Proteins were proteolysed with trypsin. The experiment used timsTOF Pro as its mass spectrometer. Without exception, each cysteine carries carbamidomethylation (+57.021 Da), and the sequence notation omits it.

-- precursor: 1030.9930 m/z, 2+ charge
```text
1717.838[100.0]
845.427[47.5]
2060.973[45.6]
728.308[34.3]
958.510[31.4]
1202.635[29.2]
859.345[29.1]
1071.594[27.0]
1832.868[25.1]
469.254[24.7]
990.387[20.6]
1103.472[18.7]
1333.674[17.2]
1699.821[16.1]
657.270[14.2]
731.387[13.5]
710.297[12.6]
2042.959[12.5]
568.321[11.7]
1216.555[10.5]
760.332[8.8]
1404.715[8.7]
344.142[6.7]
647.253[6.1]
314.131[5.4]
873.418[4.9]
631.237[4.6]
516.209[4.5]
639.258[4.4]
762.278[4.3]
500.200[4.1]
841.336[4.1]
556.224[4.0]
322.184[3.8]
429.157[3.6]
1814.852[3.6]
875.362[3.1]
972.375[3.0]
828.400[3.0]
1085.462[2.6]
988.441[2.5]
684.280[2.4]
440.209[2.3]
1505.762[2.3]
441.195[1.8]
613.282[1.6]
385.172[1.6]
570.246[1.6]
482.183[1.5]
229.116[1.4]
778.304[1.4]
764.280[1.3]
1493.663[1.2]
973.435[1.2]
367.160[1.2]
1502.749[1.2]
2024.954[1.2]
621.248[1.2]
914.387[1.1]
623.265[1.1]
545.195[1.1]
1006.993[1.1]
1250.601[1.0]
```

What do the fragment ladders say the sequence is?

The uncharged mass of the precursor at m/z 1030.9930 (2+) is 2059.971 Da.

The y-ion series, read from the C-terminus, with a start of 19.018 (water plus a proton):
y2 322.184: +303.166 = a gap that may be F + R (this step gives no order)
y3 469.254: +147.070 = F
y4 568.321: +99.067 = V
y5 731.387: +163.066 = Y
y6 845.427: +114.040 = N
y7 958.510: +113.083 = L/I
y8 1071.594: +113.084 = L/I
y9 1202.635: +131.041 = M
y10 1333.674: +131.039 = M
y11 1404.715: +71.041 = A
y12 1505.762: +101.047 = T
y14 1717.838: +212.076 = a gap that may be D + P (this step gives no order)
y15 1832.868: +115.030 = D
Delta mass, final y ion to intact peptide (MH+): 228.11 = a gap that may be D + L/I, or E + V, or M + P (this step gives no order)

b series, read from the N-terminus, beginning at a proton (1.007):
b2 229.116: +228.109 = a gap that may be D + L/I, or E + V, or M + P (this step gives no order)
b3 344.142: +115.026 = D
b4 441.195: +97.053 = P
b5 556.224: +115.029 = D
b6 657.270: +101.046 = T
b7 728.308: +71.038 = A
b8 859.345: +131.037 = M
b9 990.387: +131.042 = M
b10 1103.472: +113.085 = L/I
b11 1216.555: +113.083 = L/I
b13 1493.663: +277.108 = a gap that may be N + Y (this step gives no order)

From these steps alone: <228.109>DPDTAMMLLNYVF<303.166>. L = Leu or Ile.

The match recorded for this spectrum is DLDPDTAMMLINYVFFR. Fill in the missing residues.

DL accounts for the 228.109 gap (calc. 228.111).
FR accounts for the 303.166 gap (calc. 303.170).
Its calculated mass is 2059.975 Da, and the precursor gives 2059.971.

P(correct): 0.99
Peak annotations: y2 = 322.18; y3 = 469.25; y4 = 568.32; y5 = 731.39; y6 = 845.43; y7 = 958.51; y8 = 1071.59; y9 = 1202.64; y10 = 1333.67; y11 = 1404.72; y12 = 1505.76; y14 = 1717.84; y15 = 1832.87; b2 = 229.12; b3 = 344.14; b4 = 441.20; b5 = 556.22; b6 = 657.27; b7 = 728.31; b8 = 859.35; b9 = 990.39; b10 = 1103.47; b11 = 1216.56; b13 = 1493.66; y6-NH3 = 828.40; y14-H2O = 1699.82; y15-H2O = 1814.85; b6-H2O = 639.26; b7-H2O = 710.30; b8-H2O = 841.34; b9-H2O = 972.38; b10-H2O = 1085.46; prec = 2060.97; int. PDT = 314.13; int. PDTA = 385.17; int. DPDT = 429.16; int. PDTAM = 516.21; int. PDTAMM = 647.25